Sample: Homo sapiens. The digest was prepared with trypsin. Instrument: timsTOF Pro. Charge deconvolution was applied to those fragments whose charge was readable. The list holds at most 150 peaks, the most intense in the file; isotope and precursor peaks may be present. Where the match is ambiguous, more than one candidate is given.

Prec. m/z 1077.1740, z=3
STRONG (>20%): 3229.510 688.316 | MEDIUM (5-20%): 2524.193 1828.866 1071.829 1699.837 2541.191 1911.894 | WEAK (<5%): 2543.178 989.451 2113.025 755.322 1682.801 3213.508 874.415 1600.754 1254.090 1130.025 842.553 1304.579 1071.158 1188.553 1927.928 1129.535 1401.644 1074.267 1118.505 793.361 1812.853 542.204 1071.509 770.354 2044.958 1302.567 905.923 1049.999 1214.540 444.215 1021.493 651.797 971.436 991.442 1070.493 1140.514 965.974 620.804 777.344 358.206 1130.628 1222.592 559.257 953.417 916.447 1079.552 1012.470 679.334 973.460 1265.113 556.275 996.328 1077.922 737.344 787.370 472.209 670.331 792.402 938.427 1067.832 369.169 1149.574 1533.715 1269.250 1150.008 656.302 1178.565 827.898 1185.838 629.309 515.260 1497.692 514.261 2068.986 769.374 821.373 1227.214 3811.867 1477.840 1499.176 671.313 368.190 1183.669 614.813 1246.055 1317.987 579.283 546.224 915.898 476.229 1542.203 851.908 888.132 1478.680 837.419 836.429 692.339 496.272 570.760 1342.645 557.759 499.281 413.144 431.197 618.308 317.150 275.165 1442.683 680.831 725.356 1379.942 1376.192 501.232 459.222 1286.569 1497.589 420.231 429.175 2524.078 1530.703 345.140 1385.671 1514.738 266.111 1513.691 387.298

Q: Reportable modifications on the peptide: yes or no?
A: Yes, it is modified: deamidation on N21.

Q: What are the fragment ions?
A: [(476.229, "y4"), (688.316, "y6"), (787.370, "y7"), (874.415, "y8"), (989.451, "y9"), (559.257, "y10++"), (1188.553, "y11"), (1302.567, "y12"), (651.797, "y12++"), (1401.644, "y13"), (1530.703, "y14"), (1129.535, "y21++"), (514.261, "b4"), (579.283, "b10++"), (679.334, "b12++"), (1600.754, "b14"), (1699.837, "b15"), (1828.866, "b16"), (1927.928, "b17"), (1021.493, "b18++"), (2113.025, "b19"), (1178.565, "b21++"), (1542.203, "b28++"), (769.374, "y7-H2O"), (770.354, "y7-NH3"), (971.436, "y9-H2O"), (692.339, "y13-H2O++"), (1513.691, "y14-NH3"), (1478.680, "y27-NH3++"), (368.190, "b3-NH3"), (755.322, "b6-NH3"), (1012.470, "b9-NH3"), (1140.514, "b10-NH3"), (570.760, "b10-NH3++"), (670.331, "b12-H2O++"), (1682.801, "b15-NH3"), (905.923, "b16-H2O++"), (2524.193, "b23-H2O"), (1497.692, "b27-H2O++"), (1533.715, "b28-NH3++"), (1071.158, "parent-H2O+++"), (1071.509, "parent-NH3+++"), (3229.510, "parent"), (345.140, "internal TDQ"), (429.175, "internal NAQN[+0.9840]"), (472.209, "internal DQVE")]

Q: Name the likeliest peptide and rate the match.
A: QKQEEESLGQVTDQVEVNAQN[+0.9840]SVPDEEAK
How sure: secure

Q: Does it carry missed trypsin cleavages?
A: 1, namely after K2.

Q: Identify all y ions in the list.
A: y4, y6, y7, y8, y9, y10, y11, y12, y13, y14 and y21.

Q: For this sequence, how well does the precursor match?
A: The calculated m/z comes out at 1077.1708, for an error of +3.0 ppm.

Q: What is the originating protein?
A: Caldesmon (CALD1, Q05682), residues 52 to 80.